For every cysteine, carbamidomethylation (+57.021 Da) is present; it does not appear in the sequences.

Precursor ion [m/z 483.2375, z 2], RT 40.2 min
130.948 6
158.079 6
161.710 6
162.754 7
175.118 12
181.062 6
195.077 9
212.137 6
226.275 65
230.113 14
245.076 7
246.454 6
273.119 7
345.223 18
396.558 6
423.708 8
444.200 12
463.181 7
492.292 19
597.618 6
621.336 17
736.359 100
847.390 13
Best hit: TQDEFAVR, high
Mods: none
Chemical formula: C41H64N12O15
Intensity explained: 59%
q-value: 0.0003
Protein match: acetyl-CoA C-acyltransferase (CHLRE_17g723650v5, A8J6J6)
Order taken from the database: T1-Q2, A6-V7
Assigned peaks:
175.118 y1
345.223 y3
492.292 y4
621.336 y5
736.359 y6
230.113 b2
847.390 y7-NH3
423.708 y7-H2O²⁺
245.076 int DE
463.181 int DEFA

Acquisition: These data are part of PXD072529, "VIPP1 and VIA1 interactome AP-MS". Organisms in this study: Synechocystis sp. PCC 6803 and Chlamydomonas reinhardtii. The study identifies interaction partners of the chloroplast protein VIA1 and the thylakoid remodelling factor VIPP1, using FLAG and anti-VIPP1 co-immunoprecipitation with mass spectrometry in Chlamydomonas reinhardtii under standard and high light, in wild type and via1 backgrounds, with bead-only or untagged controls. A FLAG IP of a tagged VIA1 ortholog in Synechocystis sp. PCC 6803 tests conservation. Recorded for this sample: extract: co-immunoprecipitation eluate, in-gel trypsin digest. Proteins were digested with trypsin. Fragmentation mode: HCD.